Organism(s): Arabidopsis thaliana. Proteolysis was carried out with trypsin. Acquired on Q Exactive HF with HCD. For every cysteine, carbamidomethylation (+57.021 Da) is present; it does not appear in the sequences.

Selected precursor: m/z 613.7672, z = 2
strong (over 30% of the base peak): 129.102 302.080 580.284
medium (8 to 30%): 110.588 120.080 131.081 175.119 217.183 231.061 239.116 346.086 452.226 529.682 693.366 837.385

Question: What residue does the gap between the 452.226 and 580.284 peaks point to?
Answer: The gap amounts to 128.058; the matching residue is glutamine (Q) at residue mass 128.059.

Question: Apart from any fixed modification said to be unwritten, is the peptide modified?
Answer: None to report.

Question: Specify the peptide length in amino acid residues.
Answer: It contains 10 residues.

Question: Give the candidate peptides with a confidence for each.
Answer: DDDSTIQYNR (99%)

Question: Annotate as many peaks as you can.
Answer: y1 = 175.119, y3 = 452.226, y4 = 580.284, y5 = 693.366, b2 = 231.061, b3 = 346.086

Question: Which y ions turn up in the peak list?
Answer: y1, y3, y4 and y5.

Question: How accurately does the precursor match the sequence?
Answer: The calculated m/z equals 613.7678; accordingly, the error equals -1.0 ppm.

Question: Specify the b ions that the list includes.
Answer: b2 and b3.

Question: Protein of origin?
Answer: Transmembrane protein (AXX17_At5g62590, A0A178UDV8), residues 109 to 118 (other genes whose proteins hold it: 3).